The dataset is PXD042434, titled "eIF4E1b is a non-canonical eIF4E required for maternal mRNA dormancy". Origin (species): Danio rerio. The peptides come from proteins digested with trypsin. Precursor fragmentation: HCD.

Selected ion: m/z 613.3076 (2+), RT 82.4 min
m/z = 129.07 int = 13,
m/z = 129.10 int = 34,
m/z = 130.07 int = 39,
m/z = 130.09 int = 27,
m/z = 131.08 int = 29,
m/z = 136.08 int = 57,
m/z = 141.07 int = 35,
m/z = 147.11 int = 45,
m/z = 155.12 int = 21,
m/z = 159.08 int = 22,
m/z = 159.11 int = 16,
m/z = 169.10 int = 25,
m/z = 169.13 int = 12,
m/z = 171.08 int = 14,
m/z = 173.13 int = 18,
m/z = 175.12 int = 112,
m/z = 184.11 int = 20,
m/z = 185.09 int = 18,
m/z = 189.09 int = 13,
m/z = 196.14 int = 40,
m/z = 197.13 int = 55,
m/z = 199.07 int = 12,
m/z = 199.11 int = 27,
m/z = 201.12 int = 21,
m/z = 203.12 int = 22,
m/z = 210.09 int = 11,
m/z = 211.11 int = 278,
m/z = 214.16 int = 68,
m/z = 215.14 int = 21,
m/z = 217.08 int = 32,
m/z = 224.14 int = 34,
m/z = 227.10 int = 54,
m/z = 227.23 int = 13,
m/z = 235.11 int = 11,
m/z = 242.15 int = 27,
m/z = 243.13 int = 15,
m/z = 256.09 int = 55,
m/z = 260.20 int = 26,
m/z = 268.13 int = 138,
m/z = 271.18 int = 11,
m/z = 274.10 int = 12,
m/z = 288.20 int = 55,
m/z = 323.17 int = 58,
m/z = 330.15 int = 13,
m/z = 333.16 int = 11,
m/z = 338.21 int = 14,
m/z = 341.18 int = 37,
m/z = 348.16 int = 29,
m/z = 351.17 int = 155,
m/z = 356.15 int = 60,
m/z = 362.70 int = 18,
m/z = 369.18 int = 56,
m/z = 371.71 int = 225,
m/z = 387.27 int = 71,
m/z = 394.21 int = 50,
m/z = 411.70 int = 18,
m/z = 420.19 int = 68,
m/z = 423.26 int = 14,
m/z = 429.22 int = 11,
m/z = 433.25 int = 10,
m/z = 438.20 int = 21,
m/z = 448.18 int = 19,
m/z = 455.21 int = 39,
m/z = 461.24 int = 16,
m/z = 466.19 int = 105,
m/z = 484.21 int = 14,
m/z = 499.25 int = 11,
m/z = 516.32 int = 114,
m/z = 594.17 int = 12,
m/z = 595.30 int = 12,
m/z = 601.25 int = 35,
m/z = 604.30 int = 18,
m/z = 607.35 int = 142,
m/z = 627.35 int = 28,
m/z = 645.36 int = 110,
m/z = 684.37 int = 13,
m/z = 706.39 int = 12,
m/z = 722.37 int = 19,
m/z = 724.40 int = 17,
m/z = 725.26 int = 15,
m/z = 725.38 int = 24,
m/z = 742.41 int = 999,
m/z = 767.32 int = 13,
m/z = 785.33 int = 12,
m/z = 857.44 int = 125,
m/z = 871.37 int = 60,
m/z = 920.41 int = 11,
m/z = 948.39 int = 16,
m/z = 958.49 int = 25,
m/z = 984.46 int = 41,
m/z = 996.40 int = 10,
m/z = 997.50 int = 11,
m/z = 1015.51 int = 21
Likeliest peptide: LN[Ammonia-loss]GTDPEEVIR (75%)
Neutral mass: 1224.601 Da
Assigned peaks: 131.08: int GT-CO; 141.07: int GT-H2O; 159.08: int GT; 175.12: y1; 189.09: int TD-CO; 199.07: int TD-H2O; 199.11: int PE-CO; 211.11: b2; 217.08: int TD; 227.10: int PE; 256.09: int N[Ammonia-loss]GT; 268.13: b3; 271.18: y2-NH3; 274.10: int GTD; 288.20: y2; 341.18: a4; 351.17: b4-H2O; 356.15: int PEE; 362.70: y6-H2O²⁺; 369.18: b4; 371.71: y6²⁺; 387.27: y3; 429.22: y7²⁺; 455.21: int PEEV; 466.19: b5-H2O; 484.21: b5; 499.25: y9-H2O²⁺; 516.32: y4; 604.30: p-H2O²⁺; 627.35: y5-H2O; 645.36: y5; 724.40: y6-H2O; 725.38: y6-NH3; 742.41: y6; 857.44: y7; 920.41: b9-H2O; 958.49: y8; 997.50: y9-H2O; 1015.51: y9